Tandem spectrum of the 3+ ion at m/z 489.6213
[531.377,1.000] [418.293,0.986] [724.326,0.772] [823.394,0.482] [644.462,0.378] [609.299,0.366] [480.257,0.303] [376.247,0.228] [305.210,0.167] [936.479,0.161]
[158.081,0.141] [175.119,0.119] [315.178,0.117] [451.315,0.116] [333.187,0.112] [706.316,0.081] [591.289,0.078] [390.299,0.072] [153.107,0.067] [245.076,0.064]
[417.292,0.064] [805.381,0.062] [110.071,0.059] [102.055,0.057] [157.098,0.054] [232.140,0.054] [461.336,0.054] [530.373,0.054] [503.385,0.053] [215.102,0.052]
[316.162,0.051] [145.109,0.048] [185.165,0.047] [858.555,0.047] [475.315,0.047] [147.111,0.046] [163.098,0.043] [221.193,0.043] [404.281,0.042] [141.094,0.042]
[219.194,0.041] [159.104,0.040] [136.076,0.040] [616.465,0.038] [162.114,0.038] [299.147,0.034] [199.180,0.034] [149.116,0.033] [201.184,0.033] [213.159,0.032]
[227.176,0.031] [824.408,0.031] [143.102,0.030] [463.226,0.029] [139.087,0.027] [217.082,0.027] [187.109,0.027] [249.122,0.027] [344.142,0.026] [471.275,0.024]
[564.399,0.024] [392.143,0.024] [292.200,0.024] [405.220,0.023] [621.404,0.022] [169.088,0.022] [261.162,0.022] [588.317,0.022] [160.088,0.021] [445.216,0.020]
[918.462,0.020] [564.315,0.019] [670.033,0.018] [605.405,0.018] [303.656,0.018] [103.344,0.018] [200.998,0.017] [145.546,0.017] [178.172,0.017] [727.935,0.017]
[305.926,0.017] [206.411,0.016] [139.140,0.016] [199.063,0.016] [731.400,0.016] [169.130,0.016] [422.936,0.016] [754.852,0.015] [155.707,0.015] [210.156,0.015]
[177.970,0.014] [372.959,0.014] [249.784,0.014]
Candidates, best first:
1) [+304.2054]-IIIVDEFTGR: 99%
Molecular formula: C60[13C]7H111N16[15N]O19
Calculated monoisotopic mass: 1465.8447 Da
Backbone bonds with an ion: 9 of 9
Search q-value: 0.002
Precursor neutral mass: 1465.842 Da
What each peak is: y1 175.119, y2 232.140, y3 333.187, y4 480.257, y5 609.299, y6 724.326, y7 823.394, y8 936.479, b1 418.293, b2 531.377, b3 644.462, b5 858.555, y3-H2O 315.178, y3-NH3 316.162, y4-NH3 463.226, y5-H2O 591.289, y6-H2O 706.316, y7-H2O 805.381, y8-H2O 918.462, a1 390.299, a2 503.385, a3 616.465, internal IV-CO 185.165, internal VD-CO 187.109, internal II-CO 199.180, internal IV 213.159, internal VD 215.102, internal DE-CO 217.082, internal II 227.176, internal DE 245.076, internal FT 249.122, internal VDE 344.142, internal DEF 392.143, imm. E 102.055, tag ion 305.210

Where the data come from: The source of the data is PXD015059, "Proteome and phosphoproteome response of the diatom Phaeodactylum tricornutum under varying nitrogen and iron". Species sampled: Phaeodactylum tricornutum. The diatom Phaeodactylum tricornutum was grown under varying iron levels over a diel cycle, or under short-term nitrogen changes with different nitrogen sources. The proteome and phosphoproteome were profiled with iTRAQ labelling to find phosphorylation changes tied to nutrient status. Conditions of this sample: material: cells. Protein cleavage by trypsin. Which instrument? LTQ Orbitrap Velos.